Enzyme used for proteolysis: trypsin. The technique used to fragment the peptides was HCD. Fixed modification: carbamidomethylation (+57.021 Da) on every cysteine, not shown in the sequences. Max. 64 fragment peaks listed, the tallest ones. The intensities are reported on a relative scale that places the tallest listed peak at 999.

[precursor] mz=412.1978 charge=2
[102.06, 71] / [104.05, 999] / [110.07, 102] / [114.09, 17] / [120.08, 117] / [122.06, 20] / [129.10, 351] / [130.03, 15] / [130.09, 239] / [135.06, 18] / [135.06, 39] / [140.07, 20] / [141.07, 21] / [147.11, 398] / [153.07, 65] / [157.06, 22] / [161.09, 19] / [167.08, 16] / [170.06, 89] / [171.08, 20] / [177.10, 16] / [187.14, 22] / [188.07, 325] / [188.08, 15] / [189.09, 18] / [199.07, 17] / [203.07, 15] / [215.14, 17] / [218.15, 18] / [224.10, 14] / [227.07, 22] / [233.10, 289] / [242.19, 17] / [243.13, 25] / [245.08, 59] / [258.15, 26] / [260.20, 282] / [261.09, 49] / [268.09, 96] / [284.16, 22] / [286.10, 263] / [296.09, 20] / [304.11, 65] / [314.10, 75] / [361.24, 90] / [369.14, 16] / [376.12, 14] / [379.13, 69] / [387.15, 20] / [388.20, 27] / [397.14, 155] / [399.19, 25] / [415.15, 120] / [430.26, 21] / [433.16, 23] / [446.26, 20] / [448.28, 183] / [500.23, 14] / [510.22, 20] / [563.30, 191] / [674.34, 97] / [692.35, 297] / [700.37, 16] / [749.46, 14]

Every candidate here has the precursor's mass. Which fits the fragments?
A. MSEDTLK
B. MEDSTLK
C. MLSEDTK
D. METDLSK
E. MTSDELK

MEDSTLK (B).

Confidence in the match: confident, 99%
Fragment matches: 102.06 imm(E); 104.05 imm(M); 129.10 y1-H2O; 130.09 y1-NH3; 147.11 y1; 161.09 internal-ST-CO; 171.08 internal-ST-H2O; 187.14 internal-TL-CO; 189.09 internal-ST; 203.07 internal-DS; 215.14 internal-TL; 227.07 internal-ED-H2O; 233.10 a2; 242.19 y2-H2O; 245.08 internal-ED; 260.20 y2; 261.09 b2; 286.10 internal-DST-H2O; 304.11 internal-DST; 361.24 y3; 376.12 b3; 430.26 y4-H2O; 433.16 internal-EDST; 448.28 y4; 563.30 y5; 674.34 y6-H2O; 692.35 y6